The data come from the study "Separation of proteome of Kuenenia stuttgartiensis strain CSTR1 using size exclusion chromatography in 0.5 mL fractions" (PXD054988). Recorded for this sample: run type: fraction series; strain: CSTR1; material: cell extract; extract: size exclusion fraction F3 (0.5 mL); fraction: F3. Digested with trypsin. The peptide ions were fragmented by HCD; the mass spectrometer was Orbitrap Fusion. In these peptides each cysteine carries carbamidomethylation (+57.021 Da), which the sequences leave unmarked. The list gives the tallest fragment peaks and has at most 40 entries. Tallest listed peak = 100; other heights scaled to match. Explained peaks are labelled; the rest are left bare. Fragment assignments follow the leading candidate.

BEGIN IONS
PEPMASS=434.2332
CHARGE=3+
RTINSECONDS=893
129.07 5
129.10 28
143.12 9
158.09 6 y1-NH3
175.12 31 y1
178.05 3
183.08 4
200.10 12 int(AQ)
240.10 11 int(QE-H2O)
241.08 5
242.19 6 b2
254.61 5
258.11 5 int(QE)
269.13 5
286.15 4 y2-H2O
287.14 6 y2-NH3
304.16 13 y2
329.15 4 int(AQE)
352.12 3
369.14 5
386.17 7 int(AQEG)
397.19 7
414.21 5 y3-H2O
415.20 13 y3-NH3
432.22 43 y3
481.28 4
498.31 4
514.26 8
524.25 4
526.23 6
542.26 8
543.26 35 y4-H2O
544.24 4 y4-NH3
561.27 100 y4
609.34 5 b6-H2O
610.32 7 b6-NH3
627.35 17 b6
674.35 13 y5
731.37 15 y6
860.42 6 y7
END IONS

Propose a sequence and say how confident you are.
LKAQEGIEQER, 98%

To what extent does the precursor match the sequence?
theoretical_mz=434.2334; error=-0.4 ppm.

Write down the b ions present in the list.
b2 and b6.

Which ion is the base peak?
The signal at m/z 561.27 corresponds to y4, namely the last 4 residues (EQER), charge 1+.

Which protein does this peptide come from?
ATP synthase subunit b (atpF, A0A2C9CAF7, Kuenenia stuttgartiensis), residues 110 to 120.